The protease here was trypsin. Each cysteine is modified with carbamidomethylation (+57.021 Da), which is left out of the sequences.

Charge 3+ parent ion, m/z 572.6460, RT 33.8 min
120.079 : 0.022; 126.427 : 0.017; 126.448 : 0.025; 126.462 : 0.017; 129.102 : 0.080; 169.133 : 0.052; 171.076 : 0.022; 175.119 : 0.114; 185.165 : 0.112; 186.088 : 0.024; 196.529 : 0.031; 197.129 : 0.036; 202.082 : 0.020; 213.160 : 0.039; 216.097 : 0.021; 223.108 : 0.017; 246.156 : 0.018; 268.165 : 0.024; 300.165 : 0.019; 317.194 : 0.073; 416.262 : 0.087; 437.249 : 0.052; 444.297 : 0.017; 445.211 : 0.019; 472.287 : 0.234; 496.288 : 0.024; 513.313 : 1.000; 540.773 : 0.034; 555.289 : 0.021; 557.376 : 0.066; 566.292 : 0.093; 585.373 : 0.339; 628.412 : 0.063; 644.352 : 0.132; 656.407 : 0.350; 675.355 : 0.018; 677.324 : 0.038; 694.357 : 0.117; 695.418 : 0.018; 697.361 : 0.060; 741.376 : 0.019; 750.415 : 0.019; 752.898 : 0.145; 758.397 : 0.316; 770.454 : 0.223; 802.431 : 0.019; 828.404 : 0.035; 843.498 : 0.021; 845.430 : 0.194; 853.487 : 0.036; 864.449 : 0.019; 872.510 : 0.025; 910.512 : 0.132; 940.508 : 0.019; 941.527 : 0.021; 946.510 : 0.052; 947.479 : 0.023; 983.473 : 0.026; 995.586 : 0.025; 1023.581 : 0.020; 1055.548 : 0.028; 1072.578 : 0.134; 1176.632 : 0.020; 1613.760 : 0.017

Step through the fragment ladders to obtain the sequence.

From precursor m/z 572.6460 and charge 3+, the neutral mass comes to 1714.916 Da.

y-ion ladder, read starting at the C-terminus, from H2O plus a proton (19.018):
y1 175.119: +156.101 = R
y2 246.156: +71.037 = A
y3 317.194: +71.038 = A
y4 416.262: +99.068 = V
y5 513.313: +97.051 = P
y6 644.352: +131.039 = M
y7 758.397: +114.045 = N
y8 845.430: +87.033 = S
The last y ion falls 870.49 short of MH+, which corresponds to an unresolved gap

b series | from N-terminus | start H+ (1.007):
b ion 472.287: +471.280 = an unresolved gap
b ion 585.373: +113.086 = L/I
b ion 656.407: +71.034 = A
b ion 770.454: +114.047 = N
b ion 1072.578: +302.124 = an unresolved gap

Joining the ladders at b 770.454 and y 845.430: 101.05 = T

Putting the steps together: {471.280}LANTSNMPVAAR. This is not a full sequence. L stands for leucine or isoleucine, which have the same mass.

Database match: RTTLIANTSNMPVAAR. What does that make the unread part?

471.280 = RTTL (calculated 471.281)
The whole peptide comes to 1714.915 Da, against 1714.916 measured.

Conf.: 0.99
Matched peaks: 513.313 y5 | 656.407 b6 | 585.373 b5 | 758.397 y7 | 472.287 b4 | 770.454 b7 | 845.430 y8 | 1072.578 b10 | 644.352 y6 | 175.119 y1 | 566.292 y11^2 | 416.262 y4 | 317.194 y3 | 557.376 a5 | 628.412 a6 | 169.133 int. PV-CO | 853.487 b8-H2O | 197.129 int. PV | 828.404 y8-NH3 | 1055.548 b10-NH3 | 186.088 int. AN | 268.165 int. PVA | 496.288 y5-NH3 | 216.097 int. NT | 202.082 int. SN | 300.165 y3-NH3 | 741.376 y7-NH3 | 940.508 b9-H2O | 246.156 y2 | 444.297 a4
Another precursor seems to contribute: LVTRPGATGGLQEVYR, 3+, precursor 572.99. Ions: 213.160 b2 | 437.249 y3 | 694.357 y5 | 695.418 b7 | 910.512 b10